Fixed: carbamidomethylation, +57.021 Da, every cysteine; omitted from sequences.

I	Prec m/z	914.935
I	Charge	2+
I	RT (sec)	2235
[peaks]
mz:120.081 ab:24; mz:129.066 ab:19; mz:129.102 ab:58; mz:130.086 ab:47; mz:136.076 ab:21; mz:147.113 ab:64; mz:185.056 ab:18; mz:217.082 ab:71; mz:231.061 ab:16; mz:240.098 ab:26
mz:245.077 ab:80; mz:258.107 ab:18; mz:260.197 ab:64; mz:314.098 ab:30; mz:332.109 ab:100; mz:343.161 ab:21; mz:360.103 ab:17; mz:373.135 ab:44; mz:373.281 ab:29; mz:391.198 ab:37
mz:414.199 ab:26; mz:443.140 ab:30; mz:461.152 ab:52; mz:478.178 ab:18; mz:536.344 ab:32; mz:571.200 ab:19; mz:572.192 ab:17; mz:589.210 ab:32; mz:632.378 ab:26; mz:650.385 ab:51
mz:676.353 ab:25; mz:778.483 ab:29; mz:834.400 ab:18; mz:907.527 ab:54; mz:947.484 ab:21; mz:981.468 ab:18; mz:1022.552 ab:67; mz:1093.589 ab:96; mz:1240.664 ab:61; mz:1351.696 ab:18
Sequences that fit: {"TDDEQFADEKNYLIK": 0.99}
Share of listed intensity explained: 87%
Source protein: Calcium-binding protein 39-like (CAB39L, Q9H9S4)
Location: 313-327
Precursor neutral mass: 1827.855 Da
Residues whose order the peaks leave open: T1-D2
Peak annotations:
332.109  b3
1093.589  y9
245.077  int. DE
217.082  b2
1022.552  y8
147.113  y1
260.197  y2
1240.664  y10
129.102  y1-H2O
907.527  y7
461.152  b4
650.385  y5
130.086  y1-NH3
373.135  int. DEQ
391.198  int. NYL
536.344  y4
589.210  b5
314.098  b3-H2O
443.140  b4-H2O
778.483  y6
373.281  y3
240.098  int. EQ-H2O
676.353  y11-NH3(2+)
120.081  imm. F
136.076  imm. Y
571.200  b5-H2O
1351.696  y11-NH3
258.107  int. EQ
360.103  int. DDE
231.061  int. DD

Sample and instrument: Source organism: Homo sapiens. Protein digestion was performed with trypsin. The fragmentation method was HCD.